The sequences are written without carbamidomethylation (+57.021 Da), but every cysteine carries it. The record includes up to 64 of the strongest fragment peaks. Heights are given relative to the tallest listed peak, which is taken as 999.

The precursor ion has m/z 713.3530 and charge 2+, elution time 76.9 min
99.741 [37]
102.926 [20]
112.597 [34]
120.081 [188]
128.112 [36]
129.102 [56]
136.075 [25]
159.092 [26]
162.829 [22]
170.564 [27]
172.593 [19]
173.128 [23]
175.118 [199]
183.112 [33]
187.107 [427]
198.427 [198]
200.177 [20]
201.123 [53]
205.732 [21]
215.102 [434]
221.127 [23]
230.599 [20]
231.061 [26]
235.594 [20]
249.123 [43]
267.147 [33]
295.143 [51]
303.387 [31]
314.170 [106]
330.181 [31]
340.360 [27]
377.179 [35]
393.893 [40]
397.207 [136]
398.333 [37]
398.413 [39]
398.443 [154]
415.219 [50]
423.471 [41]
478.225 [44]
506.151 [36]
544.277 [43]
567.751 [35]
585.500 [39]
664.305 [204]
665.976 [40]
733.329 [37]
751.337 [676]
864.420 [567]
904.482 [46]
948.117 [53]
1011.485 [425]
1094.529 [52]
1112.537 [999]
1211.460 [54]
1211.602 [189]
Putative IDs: {"DVVTFLSWTSDR": "99%"}
Monoisotopic mass: 1424.6936 Da
Bond coverage: 9 of 11
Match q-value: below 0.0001
From protein: Cytochrome C1, putative (G4LZ24)
Residues: 235-246
Fragment assignments:
120.081  immonium F
159.092  immonium W
173.128  VT-CO internal
175.118  y1
183.112  VT-H2O internal
187.107  a2
201.123  VT internal
215.102  b2
221.127  TF-CO internal
249.123  TF internal
314.170  b3
377.179  y3
397.207  b4-H2O
415.219  b4
478.225  y4
544.277  b5-H2O
664.305  y5
733.329  y6-H2O
751.337  y6
864.420  y7
1011.485  y8
1094.529  y9-H2O
1112.537  y9
1211.602  y10

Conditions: The sample material stems from Schistosoma mansoni. Sample conditions: material: esophageal fragment of adult worm; time: adult, 45 days after mouse infection. Protease used: trypsin. Measurements were performed with Q Exactive HF as the instrument.